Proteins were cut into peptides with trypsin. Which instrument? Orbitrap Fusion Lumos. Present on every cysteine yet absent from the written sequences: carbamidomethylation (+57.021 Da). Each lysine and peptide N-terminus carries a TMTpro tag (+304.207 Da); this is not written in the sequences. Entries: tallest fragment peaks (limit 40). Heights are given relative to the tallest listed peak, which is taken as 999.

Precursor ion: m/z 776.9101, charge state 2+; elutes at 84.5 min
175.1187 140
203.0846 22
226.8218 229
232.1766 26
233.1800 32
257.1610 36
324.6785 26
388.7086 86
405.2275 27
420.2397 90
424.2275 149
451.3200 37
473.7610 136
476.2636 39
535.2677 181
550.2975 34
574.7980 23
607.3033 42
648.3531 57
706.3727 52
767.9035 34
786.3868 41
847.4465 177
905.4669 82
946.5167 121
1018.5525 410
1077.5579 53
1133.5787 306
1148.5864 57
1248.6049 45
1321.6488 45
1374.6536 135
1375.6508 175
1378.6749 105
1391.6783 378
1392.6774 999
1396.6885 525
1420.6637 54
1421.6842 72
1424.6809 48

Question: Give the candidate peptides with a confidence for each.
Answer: DDLQAVMAMVR [99%]

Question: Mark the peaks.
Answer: 175.1187: y1, 257.1610: y2-NH3, 405.2275: y3, 420.2397: b1, 476.2636: y4, 535.2677: b2, 607.3033: y5, 648.3531: b3, 706.3727: y6, 767.9035: prec-H2O(2+), 847.4465: b5, 905.4669: y8, 946.5167: b6, 1018.5525: y9, 1077.5579: b7, 1133.5787: y10, 1148.5864: b8

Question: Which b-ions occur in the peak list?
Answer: b1, b2, b3, b5, b6, b7 and b8.

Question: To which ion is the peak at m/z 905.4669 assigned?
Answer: The peak at m/z 905.4669 comes from y8, that is, the last 8 residues (QAVMAMVR), charge 1+.

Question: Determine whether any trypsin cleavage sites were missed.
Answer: There are none.